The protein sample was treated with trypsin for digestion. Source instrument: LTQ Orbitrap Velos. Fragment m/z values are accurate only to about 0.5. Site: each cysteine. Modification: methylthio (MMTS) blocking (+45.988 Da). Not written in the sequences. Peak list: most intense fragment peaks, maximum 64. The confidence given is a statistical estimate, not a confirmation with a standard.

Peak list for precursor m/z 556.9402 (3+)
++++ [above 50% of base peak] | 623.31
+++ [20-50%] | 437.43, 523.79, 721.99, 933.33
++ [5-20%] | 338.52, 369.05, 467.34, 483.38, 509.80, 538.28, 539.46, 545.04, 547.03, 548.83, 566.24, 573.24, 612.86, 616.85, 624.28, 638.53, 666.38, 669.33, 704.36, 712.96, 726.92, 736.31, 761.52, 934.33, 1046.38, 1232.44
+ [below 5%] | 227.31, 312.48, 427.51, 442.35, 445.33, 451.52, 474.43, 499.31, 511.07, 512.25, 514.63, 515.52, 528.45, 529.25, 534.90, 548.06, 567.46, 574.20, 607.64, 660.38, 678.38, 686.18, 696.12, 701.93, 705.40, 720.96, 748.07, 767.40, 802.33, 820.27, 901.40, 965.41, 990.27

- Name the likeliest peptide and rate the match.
  LISMQMGGDLGEVYR (0.99)

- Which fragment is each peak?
  y_3 (437.43), y_4 (566.24), y_5 (623.31), y_6 (736.31), y_6^2 (369.05), y_9 (965.41), y_9^2 (483.38), y_10^2 (548.83), y_11^2 (612.86), y_12^2 (678.38), y_13^2 (721.99), b_2 (227.31), b_4 (445.33), b_5 (573.24), b_6 (704.36), b_7 (761.52), b_9 (933.33), b_9^2 (467.34), b_10 (1046.38), b_10^2 (523.79), b_12 (1232.44), b_12^2 (616.85), b_13^2 (666.38), b_14^2 (748.07), b_5 iso1 (574.20), y_5 iso1 (624.28), b_6 iso1 (705.40), b_9 iso1 (934.33)

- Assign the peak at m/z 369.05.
  m/z 369.05 corresponds to y_6^2, i.e. the last 6 residues (LGEVYR), charge 2+.

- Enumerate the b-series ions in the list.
  b2, b4, b5, b6, b7, b9, b10, b12, b13 and b14.